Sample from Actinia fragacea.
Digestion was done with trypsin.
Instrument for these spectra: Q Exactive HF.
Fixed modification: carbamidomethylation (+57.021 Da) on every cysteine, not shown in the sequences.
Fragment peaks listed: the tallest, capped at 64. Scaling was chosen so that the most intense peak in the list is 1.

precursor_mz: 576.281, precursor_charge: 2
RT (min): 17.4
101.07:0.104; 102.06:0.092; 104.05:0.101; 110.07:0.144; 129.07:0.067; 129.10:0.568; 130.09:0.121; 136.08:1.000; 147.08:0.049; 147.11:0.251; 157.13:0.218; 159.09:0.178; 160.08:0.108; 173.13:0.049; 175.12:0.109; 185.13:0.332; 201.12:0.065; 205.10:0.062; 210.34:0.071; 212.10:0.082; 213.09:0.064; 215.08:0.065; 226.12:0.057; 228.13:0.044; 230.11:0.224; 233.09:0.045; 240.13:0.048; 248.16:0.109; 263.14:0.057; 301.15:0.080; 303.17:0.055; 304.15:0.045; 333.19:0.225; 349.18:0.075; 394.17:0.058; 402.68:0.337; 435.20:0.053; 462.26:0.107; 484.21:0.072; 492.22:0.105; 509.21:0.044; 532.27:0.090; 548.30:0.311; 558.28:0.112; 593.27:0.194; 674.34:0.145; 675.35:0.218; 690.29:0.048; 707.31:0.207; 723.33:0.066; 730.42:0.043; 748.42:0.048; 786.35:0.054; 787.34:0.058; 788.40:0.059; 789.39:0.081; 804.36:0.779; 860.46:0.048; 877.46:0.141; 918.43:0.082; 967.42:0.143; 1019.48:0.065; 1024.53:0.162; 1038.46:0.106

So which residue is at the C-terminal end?
Lysine (K)

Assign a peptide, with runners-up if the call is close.
IAYPNTGCQK
Chance of being right: 0.99

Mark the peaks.
* 101.07 = immonium Q
* 129.10 = y1-H2O
* 130.09 = y1-NH3
* 136.08 = immonium Y
* 147.11 = y1
* 157.13 = a2
* 185.13 = b2
* 212.10 = internal PN
* 394.17 = y7-NH3++
* 402.68 = y7++
* 435.20 = y3
* 484.21 = y8++
* 492.22 = y4
* 593.27 = y5
* 690.29 = y6-NH3
* 707.31 = y6
* 786.35 = y7-H2O
* 787.34 = y7-NH3
* 804.36 = y7
* 967.42 = y8
* 1038.46 = y9

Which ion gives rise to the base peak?
What appears at m/z 136.08 is immonium Y, namely the immonium ion of tyrosine.